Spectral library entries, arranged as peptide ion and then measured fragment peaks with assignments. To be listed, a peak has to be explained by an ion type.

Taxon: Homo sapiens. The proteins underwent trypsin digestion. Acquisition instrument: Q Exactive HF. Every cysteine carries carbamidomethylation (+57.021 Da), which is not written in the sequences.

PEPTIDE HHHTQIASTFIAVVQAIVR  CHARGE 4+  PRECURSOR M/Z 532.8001
120.081 744 Imm-F; 175.119 311 y1;
321.148 257 b5++; 387.276 211 y3;
413.210 405 b7++; 458.307 424 y4;
498.247 952 b9-H2O++; 571.781 790 b10-H2O++;
580.786 413 b10++; 586.369 1000 y5;
637.324 323 b11++; 685.438 325 y6;
784.506 196 y7
Match probability: 99%

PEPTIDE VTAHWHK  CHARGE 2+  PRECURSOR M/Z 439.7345
101.108 39 Imm-K; 110.072 688 Imm-H;
129.102 1000 y1-H2O; 130.086 449 y1-NH3;
147.113 447 y1; 173.128 640 a2;
183.113 364 b2-H2O; 201.123 257 b2;
254.151 65 b3-H2O; 266.161 409 y2-H2O;
284.171 343 y2; 292.138 53 internal TAH-H2O;
304.158 295 y4++; 310.152 253 internal TAH;
339.678 204 y5++; 381.192 232 y6-H2O++;
390.200 399 y6++; 395.182 337 internal AHW;
409.219 141 b4; 430.730 33 precursor-H2O++;
431.224 49 precursor-NH3++; 452.240 132 y3-H2O;
470.252 495 y3; 496.233 206 internal TAHW;
532.237 88 internal AHWH; 567.306 53 a5;
595.291 49 b5; 607.306 262 y4;
678.348 404 y5; 779.394 328 y6
Match probability: 99%

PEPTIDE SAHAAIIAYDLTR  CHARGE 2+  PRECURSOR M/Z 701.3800
110.072 1000 Imm-H; 136.076 262 Imm-Y;
175.118 155 y1; 296.135 290 b3;
367.172 186 b4; 389.246 182 y3;
438.204 203 b5; 851.450 267 y7;
1035.590 535 y9; 1106.619 311 y10
Match probability: 99%

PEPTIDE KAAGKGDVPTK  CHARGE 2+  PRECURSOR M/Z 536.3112
129.102 1000 y1-H2O; 147.113 141 y1;
248.158 114 y2; 345.212 483 y3;
444.280 109 y4; 628.337 127 b7;
943.513 117 y10
Match probability: 99%

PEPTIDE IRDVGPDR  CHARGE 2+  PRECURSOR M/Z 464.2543
158.092 208 y1-NH3; 175.119 1000 y1;
253.165 181 b2-NH3; 385.218 187 b3;
444.220 99 y4; 455.248 200 precursor-H2O++;
541.311 201 b5; 543.288 131 y5;
658.315 107 y6; 753.384 407 b7
Match probability: 99%